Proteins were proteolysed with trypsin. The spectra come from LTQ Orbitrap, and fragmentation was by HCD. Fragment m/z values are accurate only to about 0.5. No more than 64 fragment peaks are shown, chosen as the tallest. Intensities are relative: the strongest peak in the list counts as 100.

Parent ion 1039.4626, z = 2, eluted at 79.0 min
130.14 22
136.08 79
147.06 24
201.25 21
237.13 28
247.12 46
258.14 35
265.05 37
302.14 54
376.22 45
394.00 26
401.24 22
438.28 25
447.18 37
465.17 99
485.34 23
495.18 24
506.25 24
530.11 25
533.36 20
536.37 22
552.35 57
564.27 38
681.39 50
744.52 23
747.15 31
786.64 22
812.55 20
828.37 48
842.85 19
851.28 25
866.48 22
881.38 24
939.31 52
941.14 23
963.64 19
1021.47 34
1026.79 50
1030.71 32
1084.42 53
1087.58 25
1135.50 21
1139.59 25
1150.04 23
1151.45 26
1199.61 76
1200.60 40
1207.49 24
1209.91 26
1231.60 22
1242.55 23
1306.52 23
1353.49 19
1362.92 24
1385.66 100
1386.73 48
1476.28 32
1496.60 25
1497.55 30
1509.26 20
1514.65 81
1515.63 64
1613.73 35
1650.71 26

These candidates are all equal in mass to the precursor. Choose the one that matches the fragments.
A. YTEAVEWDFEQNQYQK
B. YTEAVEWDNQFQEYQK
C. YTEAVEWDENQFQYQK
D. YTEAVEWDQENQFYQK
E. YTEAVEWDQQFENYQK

Candidate E, YTEAVEWDQQFENYQK.

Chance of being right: 99%
Annotated peaks: {"147.06": "y1", "438.28": "y3", "552.35": "y4", "681.39": "y5", "828.37": "y6", "1084.42": "y8", "1199.61": "y9", "1385.66": "y10", "1514.65": "y11", "1613.73": "y12", "842.85": "y13++", "265.05": "b2", "465.17": "b4", "564.27": "b5", "130.14": "y1-NH3", "258.14": "y2-NH3", "1496.60": "y11-H2O", "1497.55": "y11-NH3", "247.12": "b2-H2O", "376.22": "b3-H2O", "447.18": "b4-H2O", "237.13": "a2", "536.37": "a5", "1030.71": "p-H2O++", "1200.60": "y9 13C", "1386.73": "y10 13C", "1515.63": "y11 13C"}